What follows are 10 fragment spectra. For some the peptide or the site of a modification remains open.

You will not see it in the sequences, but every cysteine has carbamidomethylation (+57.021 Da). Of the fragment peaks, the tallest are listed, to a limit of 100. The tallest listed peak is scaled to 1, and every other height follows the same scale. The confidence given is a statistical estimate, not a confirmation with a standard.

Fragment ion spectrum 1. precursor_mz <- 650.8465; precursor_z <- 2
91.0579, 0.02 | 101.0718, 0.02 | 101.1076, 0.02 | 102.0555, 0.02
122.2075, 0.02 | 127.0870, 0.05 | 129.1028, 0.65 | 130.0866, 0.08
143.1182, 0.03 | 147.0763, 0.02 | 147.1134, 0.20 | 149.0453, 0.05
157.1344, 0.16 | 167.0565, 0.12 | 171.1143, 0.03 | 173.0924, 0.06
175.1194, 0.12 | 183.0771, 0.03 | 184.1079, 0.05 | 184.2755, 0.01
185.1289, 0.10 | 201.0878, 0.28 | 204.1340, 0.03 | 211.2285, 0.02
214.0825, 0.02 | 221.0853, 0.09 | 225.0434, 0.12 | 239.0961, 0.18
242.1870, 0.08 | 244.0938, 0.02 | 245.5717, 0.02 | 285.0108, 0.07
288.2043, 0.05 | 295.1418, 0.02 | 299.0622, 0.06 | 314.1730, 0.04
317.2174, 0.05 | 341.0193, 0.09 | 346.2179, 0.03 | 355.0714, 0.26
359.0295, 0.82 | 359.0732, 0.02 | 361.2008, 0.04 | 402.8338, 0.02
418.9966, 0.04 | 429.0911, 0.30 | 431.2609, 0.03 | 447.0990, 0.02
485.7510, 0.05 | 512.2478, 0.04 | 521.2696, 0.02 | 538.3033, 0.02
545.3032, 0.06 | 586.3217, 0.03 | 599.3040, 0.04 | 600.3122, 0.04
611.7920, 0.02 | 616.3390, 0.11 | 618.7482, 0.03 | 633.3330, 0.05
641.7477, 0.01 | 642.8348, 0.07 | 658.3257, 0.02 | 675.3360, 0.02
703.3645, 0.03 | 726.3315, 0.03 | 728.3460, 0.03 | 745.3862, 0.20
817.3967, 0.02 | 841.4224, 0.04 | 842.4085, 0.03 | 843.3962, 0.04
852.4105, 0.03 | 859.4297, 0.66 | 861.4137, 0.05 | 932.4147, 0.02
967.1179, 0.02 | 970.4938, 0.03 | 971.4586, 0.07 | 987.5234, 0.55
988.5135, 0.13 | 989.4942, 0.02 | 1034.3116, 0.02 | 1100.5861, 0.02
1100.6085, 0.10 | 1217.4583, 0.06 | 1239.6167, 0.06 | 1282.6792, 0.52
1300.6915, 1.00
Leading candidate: EAIKNEANNGLK
Confidence: 99%
PTMs: none; Explained intensity: 49%; Residues whose order the peaks leave open: G10-L11
Peak labels:
mz,ion
147.1134,y1 +K
317.2174,y3 +GL
431.2609,y4 +N
545.3032,y5 +N
616.3390,y6 +A
745.3862,y7 +E
859.4297,y8 +N
987.5234,y9 +K
1100.6085,y10 +I
586.3217,y11²⁺ +A
201.0878,b2 +EA
314.1730,b3 +I
129.1028,y1-H2O
130.0866,y1-NH3
242.1870,y2-H2O
841.4224,y8-H2O
842.4085,y8-NH3
970.4938,y9-NH3
485.7510,y9-NH3²⁺
183.0771,b2-H2O
538.3033,b5-H2O
852.4105,b8-H2O
512.2478,b10-H2O²⁺
102.0555,a1
173.0924,a2
1300.6915,prec
101.1076,K immonium

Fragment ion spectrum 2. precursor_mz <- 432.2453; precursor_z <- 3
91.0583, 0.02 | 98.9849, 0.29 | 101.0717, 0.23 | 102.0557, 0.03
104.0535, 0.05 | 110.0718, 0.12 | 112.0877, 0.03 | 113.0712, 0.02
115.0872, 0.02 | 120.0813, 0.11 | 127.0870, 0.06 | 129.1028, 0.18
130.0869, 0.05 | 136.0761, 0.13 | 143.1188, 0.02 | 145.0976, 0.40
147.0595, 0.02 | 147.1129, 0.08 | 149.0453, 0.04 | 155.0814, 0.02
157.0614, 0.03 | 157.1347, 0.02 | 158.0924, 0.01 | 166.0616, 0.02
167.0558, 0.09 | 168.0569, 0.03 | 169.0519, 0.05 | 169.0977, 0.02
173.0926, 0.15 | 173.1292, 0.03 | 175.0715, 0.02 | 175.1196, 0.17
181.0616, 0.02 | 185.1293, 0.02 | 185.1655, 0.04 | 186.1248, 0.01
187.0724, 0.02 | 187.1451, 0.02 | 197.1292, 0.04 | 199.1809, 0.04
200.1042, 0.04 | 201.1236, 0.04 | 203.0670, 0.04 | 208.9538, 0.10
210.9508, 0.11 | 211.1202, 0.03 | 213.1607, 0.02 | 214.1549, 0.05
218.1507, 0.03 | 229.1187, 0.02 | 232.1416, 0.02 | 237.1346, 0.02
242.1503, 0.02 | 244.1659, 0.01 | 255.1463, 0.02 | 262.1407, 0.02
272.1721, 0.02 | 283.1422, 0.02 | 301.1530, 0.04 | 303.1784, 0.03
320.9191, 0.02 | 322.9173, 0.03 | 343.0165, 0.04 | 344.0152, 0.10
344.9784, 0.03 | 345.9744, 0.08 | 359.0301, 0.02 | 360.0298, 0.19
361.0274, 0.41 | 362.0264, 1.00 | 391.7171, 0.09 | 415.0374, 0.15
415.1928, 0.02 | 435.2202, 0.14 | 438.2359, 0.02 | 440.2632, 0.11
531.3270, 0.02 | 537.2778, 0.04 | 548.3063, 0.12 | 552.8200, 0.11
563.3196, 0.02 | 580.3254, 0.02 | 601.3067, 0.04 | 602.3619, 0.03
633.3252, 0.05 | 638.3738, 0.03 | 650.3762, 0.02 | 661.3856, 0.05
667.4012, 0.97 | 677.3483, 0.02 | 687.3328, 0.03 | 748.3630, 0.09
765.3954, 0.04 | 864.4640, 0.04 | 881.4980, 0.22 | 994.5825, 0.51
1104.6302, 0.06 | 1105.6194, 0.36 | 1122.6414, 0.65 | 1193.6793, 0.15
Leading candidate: TAQIVDARPAPR
Confidence: 99%
PTMs: none; Explained intensity: 49%; Residues whose order the peaks leave open: A7-R8, P9-A10
Peak labels:
mz,ion
175.1196,y1 +R
272.1721,y2 +P
440.2632,y4 +PA
667.4012,y6 +AR
391.7171,y7²⁺ +D
881.4980,y8 +V
994.5825,y9 +I
1122.6414,y10 +Q
1193.6793,y11 +A
173.0926,b2 +TA
301.1530,b3 +Q
158.0924,y1-NH3
255.1463,y2-NH3
650.3762,y6-NH3
765.3954,y7-NH3
864.4640,y8-NH3
1104.6302,y10-H2O
1105.6194,y10-NH3
552.8200,y10-H2O²⁺
155.0814,b2-H2O
283.1422,b3-H2O
145.0976,a2
169.0977,internal-PA
185.1655,internal-IV-CO
187.0724,internal-DA
200.1042,internal-AQ
213.1607,internal-IV
214.1549,internal-QI-CO
242.1503,internal-QI
101.0717,Q immonium
112.0877,R-NH3 immonium

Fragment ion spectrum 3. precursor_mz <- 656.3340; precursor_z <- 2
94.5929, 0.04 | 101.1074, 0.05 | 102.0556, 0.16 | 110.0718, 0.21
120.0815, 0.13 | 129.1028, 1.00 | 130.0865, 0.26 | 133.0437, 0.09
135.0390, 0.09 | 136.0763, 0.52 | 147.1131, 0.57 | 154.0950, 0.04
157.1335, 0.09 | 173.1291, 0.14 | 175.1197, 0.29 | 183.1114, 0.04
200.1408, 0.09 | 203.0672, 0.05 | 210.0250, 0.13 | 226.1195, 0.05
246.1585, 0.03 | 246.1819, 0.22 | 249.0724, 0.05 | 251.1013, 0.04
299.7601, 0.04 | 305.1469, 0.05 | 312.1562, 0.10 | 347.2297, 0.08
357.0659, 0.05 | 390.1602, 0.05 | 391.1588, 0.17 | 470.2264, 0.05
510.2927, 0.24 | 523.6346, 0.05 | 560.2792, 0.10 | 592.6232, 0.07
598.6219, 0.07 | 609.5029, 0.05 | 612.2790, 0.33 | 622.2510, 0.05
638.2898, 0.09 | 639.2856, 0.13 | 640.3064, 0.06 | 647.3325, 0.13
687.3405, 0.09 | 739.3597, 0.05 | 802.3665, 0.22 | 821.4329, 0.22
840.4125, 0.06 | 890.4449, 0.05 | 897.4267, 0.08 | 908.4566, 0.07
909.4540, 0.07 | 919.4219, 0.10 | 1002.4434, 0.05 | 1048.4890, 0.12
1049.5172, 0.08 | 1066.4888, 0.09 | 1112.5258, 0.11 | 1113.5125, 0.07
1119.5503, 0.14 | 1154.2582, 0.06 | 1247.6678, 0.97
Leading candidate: KAGM(ox)SPVDYTVK
Confidence: 99%
PTMs: oxidation on M4; Explained intensity: 48%; Residues whose order the peaks leave open: K1-A2, G3-M4, P6-V7
Peak labels:
mz,ion
147.1131,y1 +K
246.1819,y2 +V
347.2297,y3 +T
510.2927,y4 +Y
821.4329,y7 +PVD
908.4566,y8 +S
1112.5258,y10 +GM(ox)
200.1408,b2 +KA
687.3405,b7
802.3665,b8 +D
1066.4888,b10 +YT
129.1028,y1-H2O
130.0865,y1-NH3
890.4449,y8-H2O
183.1114,b2-NH3
1048.4890,b10-H2O
101.1074,a1
647.3325,prec-H2O²⁺
312.1562,internal-PVD
136.0763,Y immonium
909.4540,y8 iso1

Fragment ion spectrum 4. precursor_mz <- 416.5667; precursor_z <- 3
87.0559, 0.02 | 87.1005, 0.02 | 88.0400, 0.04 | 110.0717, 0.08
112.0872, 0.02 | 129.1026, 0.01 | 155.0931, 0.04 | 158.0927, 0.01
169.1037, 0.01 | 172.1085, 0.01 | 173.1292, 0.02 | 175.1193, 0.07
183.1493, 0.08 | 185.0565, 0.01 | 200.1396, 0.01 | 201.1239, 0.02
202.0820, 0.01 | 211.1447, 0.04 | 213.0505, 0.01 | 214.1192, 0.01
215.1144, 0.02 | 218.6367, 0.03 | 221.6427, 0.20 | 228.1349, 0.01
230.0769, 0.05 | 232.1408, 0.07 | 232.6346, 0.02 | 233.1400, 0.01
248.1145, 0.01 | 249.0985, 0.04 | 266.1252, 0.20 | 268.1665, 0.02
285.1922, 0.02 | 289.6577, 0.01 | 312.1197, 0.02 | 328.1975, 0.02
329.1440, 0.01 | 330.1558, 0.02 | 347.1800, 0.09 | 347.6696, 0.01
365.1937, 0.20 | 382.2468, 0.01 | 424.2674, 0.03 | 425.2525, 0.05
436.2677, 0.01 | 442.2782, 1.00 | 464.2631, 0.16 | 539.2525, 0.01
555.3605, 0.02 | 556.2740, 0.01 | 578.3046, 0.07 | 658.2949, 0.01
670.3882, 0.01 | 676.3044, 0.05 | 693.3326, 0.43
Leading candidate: HQVVNDLPLGR
Confidence: 99%
PTMs: none; Explained intensity: 91%; Residues whose order the peaks leave open: H1-Q2, P8-L9
Peak labels:
mz,ion
175.1193,y1 +R
232.1408,y2 +G
442.2782,y4 +PL
221.6427,y4²⁺
555.3605,y5 +L
670.3882,y6 +D
266.1252,b2 +HQ
365.1937,b3 +V
464.2631,b4 +V
232.6346,b4²⁺
578.3046,b5 +N
289.6577,b5²⁺
693.3326,b6 +D
158.0927,y1-NH3
215.1144,y2-NH3
328.1975,y3-NH3
424.2674,y4-H2O
425.2525,y4-NH3
248.1145,b2-H2O
249.0985,b2-NH3
347.1800,b3-H2O
676.3044,b6-NH3
436.2677,a4
183.1493,internal-LP-CO
200.1396,internal-QV-CO
202.0820,internal-ND-CO
211.1447,internal-LP
214.1192,internal-VN
228.1349,internal-QV
230.0769,internal-ND
268.1665,internal-PLG
329.1440,internal-VND
87.0559,N immonium
88.0400,D immonium
110.0717,H immonium
112.0872,R-NH3 immonium

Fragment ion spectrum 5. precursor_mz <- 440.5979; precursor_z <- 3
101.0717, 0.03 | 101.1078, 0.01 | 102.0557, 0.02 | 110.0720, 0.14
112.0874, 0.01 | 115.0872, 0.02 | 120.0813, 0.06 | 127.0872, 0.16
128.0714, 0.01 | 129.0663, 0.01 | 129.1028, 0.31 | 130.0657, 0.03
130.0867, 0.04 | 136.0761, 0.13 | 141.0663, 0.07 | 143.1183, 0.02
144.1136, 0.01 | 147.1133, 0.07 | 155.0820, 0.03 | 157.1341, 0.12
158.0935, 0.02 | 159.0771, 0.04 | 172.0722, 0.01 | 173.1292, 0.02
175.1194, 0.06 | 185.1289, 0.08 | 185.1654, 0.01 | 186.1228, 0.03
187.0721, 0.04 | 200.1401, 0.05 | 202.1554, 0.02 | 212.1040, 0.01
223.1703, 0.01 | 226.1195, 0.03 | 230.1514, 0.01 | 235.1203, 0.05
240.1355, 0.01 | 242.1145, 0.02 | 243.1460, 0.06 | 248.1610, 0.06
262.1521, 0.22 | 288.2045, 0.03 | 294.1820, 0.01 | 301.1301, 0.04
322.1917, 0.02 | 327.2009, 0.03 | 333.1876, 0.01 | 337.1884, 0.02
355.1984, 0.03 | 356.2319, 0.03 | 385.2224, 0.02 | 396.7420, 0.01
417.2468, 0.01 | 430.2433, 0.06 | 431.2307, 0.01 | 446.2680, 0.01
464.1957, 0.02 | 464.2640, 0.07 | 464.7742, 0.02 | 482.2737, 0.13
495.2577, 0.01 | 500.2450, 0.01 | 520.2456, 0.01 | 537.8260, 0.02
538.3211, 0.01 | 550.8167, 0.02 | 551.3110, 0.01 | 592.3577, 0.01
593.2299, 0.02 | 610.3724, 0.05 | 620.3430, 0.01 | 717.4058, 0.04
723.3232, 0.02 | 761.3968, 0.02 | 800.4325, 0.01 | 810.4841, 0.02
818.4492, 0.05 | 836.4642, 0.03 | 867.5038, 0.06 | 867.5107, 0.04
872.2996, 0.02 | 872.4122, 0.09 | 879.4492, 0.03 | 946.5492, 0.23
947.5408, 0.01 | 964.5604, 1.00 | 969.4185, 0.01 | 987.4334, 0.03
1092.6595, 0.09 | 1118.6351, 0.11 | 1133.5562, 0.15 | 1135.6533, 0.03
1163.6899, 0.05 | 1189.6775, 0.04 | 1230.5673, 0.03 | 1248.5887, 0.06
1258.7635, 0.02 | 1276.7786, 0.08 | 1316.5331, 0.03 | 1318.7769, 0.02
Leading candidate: NIKKGGYIASLR
Confidence: 99%
PTMs: none; Explained intensity: 35%; Protein: Putative glycosyltransferase EpsE (A0A6B9XYL5); Species: Enterobacter cloacae; Residues whose order the peaks leave open: N1-I2, G5-I8, A9-S10
Peak labels:
mz,ion
175.1194,y1 +R
288.2045,y2 +L
446.2680,y4 +AS
836.4642,y8
964.5604,y9 +K
322.1917,y9³⁺
1092.6595,y10 +K
356.2319,b3 +NIK
158.0935,y1-NH3
818.4492,y8-H2O
946.5492,y9-H2O
947.5408,y9-NH3
537.8260,y10-H2O²⁺
538.3211,y10-NH3²⁺
464.7742,b9-NH3²⁺
200.1401,a2
243.1460,internal-KGG
101.1078,K immonium
112.0874,R-NH3 immonium
136.0761,Y immonium

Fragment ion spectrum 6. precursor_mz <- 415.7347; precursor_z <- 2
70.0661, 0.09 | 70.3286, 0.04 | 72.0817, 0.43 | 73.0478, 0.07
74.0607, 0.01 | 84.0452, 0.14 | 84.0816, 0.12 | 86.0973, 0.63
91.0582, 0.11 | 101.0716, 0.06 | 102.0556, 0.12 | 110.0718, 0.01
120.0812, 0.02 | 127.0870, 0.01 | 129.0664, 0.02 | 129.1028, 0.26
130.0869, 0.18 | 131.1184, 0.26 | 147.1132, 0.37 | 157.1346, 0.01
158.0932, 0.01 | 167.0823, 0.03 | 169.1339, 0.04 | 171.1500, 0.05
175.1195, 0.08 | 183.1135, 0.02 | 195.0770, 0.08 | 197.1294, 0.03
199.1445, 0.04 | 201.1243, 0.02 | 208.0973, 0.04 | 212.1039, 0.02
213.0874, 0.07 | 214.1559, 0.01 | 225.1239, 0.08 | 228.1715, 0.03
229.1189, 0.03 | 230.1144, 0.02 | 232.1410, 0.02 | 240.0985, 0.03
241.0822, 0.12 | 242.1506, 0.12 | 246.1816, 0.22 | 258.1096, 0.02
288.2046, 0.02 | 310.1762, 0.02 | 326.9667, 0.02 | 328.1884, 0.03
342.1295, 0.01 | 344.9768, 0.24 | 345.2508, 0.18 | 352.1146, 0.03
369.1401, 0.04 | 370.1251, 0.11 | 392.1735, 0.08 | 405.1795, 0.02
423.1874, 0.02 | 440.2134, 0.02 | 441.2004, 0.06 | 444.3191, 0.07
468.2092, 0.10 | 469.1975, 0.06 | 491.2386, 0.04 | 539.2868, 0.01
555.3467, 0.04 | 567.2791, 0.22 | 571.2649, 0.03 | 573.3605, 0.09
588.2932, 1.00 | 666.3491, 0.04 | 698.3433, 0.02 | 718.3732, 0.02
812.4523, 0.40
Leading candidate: QEEVVVK
Confidence: 95%
PTMs: none; Explained intensity: 43%; Residues whose order the peaks leave open: Q1-E2
Peak labels:
mz,ion
147.1132,y1 +K
246.1816,y2 +V
345.2508,y3 +V
444.3191,y4 +V
573.3605,y5 +E
258.1096,b2 +QE
129.1028,y1-H2O
130.0869,y1-NH3
228.1715,y2-H2O
555.3467,y5-H2O
240.0985,b2-H2O
241.0822,b2-NH3
369.1401,b3-H2O
370.1251,b3-NH3
468.2092,b4-H2O
469.1975,b4-NH3
567.2791,b5-H2O
666.3491,b6-H2O
101.0716,a1
230.1144,a2
310.1762,internal-EVV-H2O
328.1884,internal-EVV
72.0817,V immonium
84.0452,E-H2O immonium
84.0816,K-NH3 immonium
102.0556,E immonium

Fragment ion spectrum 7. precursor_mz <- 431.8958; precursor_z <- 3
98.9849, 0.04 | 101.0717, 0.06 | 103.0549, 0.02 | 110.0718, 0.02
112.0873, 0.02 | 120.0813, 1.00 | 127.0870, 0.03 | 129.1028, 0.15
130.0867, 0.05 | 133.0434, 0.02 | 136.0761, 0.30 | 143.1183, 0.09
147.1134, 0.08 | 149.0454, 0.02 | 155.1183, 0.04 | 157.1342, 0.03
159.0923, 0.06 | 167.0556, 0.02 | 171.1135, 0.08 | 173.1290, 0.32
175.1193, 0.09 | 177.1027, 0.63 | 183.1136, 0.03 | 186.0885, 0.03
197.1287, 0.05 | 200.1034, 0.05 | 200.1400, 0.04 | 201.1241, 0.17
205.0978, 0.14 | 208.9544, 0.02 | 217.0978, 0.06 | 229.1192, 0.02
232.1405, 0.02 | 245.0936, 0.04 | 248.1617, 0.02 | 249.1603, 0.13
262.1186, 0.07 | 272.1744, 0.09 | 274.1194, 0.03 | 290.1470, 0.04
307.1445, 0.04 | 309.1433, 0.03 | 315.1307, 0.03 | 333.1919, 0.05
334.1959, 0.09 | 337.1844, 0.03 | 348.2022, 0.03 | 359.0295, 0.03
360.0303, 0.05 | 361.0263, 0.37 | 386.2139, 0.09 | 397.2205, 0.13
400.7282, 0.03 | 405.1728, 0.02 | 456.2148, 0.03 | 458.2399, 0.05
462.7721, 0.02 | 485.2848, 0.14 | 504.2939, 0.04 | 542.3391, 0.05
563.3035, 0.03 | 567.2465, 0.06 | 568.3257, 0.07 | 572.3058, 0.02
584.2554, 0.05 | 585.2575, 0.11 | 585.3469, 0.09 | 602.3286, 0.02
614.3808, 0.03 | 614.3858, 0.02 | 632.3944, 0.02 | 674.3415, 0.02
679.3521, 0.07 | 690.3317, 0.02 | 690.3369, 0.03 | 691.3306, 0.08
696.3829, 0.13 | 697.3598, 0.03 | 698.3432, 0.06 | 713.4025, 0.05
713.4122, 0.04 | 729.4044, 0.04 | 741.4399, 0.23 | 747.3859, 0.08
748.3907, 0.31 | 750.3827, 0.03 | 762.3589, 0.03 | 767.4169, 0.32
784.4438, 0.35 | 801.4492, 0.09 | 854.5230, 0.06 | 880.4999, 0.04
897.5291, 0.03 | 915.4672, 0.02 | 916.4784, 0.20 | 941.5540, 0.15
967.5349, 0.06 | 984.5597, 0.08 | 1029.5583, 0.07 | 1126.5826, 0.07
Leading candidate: unassigned

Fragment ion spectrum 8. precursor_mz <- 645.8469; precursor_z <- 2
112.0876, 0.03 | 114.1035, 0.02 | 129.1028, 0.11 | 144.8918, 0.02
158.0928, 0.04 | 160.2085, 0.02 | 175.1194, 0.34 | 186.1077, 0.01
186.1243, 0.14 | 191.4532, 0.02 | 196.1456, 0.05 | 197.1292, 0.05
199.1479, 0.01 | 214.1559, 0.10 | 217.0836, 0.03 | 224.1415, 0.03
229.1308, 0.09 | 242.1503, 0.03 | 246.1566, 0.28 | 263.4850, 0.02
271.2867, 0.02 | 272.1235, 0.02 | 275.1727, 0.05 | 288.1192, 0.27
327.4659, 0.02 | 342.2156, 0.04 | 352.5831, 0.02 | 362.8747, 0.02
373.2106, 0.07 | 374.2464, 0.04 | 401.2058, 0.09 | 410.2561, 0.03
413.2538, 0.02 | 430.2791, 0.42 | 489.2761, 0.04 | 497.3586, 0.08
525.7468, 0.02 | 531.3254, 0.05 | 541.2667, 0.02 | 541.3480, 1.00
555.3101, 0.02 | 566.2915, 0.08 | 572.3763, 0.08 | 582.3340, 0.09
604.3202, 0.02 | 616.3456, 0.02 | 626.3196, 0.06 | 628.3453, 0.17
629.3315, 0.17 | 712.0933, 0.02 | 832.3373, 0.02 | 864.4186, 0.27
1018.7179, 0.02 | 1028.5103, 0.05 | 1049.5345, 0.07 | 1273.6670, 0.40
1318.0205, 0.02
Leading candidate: no reliable match

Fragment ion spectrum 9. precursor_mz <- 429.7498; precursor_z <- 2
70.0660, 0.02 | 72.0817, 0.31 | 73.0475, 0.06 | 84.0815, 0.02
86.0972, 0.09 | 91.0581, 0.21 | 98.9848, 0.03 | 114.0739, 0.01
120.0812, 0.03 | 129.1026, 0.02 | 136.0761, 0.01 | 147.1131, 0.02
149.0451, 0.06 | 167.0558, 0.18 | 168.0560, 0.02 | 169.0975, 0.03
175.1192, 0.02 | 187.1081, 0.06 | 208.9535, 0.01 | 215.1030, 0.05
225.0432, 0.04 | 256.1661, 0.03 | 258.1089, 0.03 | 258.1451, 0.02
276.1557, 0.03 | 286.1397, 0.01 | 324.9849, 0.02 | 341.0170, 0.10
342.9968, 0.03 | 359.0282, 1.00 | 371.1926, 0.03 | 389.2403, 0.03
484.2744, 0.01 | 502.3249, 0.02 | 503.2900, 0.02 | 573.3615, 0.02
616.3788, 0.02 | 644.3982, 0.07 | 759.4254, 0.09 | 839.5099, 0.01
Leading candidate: VDAALLEK
Confidence: 99%
PTMs: none; Explained intensity: 33%; Residues whose order the peaks leave open: none
Peak labels:
mz,ion
147.1131,y1 +K
276.1557,y2 +E
389.2403,y3 +L
502.3249,y4 +L
573.3615,y5 +A
644.3982,y6 +A
759.4254,y7 +D
215.1030,b2 +VD
286.1397,b3 +A
129.1026,y1-H2O
187.1081,a2
258.1451,a3
256.1661,internal-AAL
258.1089,internal-DAA
371.1926,internal-DAAL
72.0817,V immonium
84.0815,K-NH3 immonium
86.0972,L/I immonium

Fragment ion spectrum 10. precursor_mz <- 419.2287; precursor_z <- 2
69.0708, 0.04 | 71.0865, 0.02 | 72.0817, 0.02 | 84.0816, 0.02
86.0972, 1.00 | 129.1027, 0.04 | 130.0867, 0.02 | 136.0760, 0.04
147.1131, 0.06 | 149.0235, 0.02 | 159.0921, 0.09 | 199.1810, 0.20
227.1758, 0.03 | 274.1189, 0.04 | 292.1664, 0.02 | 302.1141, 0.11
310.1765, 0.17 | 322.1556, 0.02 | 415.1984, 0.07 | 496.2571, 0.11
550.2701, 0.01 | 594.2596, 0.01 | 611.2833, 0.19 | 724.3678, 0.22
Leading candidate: no peptide assigned

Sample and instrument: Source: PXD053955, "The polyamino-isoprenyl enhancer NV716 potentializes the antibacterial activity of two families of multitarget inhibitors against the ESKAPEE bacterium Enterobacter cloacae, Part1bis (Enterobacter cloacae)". The material is from Enterobacter cloacae. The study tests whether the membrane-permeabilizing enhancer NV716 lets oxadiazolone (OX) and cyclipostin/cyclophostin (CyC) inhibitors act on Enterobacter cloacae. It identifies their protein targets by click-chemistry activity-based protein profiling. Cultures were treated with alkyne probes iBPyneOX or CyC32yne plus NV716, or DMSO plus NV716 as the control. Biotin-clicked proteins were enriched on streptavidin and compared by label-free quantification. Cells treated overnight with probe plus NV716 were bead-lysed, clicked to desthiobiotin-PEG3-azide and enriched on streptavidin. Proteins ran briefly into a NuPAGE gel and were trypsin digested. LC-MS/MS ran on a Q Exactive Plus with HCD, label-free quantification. Proteins were subjected to digestion with trypsin. The spectra were recorded on Q Exactive Plus. The software merged each recognised isotope cluster into one peak at charge 1.